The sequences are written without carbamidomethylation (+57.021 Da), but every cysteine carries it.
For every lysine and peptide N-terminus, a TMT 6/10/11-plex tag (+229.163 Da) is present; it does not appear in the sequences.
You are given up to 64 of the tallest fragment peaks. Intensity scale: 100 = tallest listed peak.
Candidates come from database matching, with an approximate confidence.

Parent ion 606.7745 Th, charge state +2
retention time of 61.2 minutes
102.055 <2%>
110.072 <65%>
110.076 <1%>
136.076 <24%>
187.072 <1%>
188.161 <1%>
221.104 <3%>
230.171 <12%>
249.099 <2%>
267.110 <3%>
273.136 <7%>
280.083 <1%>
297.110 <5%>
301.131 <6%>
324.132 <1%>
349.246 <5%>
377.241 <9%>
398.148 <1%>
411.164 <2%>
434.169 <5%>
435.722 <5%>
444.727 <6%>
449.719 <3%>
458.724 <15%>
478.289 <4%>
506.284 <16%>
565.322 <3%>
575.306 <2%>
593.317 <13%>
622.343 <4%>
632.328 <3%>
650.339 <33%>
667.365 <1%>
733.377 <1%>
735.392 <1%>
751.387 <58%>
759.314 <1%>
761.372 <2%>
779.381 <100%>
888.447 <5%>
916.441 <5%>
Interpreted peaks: 102.055 imm E, 110.072 imm H, 136.076 imm Y, 187.072 int GE, 230.171 intact tag, 249.099 int EH-H2O, 267.110 int EH, 273.136 int HY-CO, 297.110 y2, 301.131 int HY, 324.132 int GEH, 349.246 a1, 377.241 b1, 411.164 int SGEH, 434.169 y3, 449.719 b6-H2O(2+), 458.724 b6(2+), 478.289 a2, 506.284 b2, 565.322 a3, 575.306 b3-H2O, 593.317 b3, 622.343 a4, 632.328 b4-H2O, 650.339 b4, 751.387 a5, 761.372 b5-H2O, 779.381 b5, 888.447 a6, 916.441 b6
Assignment: FESGEHYD - 99%
PTMs: only the fixed ones
Calculated mass: 1211.5298 Da
Precursor error: +3.9 ppm
Explained intensity: 95%
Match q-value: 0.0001
Protein's organism: Desulfitobacterium hafniense
Neutral mass: 1211.534 Da
Stretches of unproven order: Y7-D8

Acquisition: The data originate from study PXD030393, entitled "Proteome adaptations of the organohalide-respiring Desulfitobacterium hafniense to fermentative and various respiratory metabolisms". Sample: Desulfitobacterium hafniense DCB-2. The digestion used trypsin. The mass spectrometer used was Orbitrap Fusion Lumos, with HCD as the fragmentation method.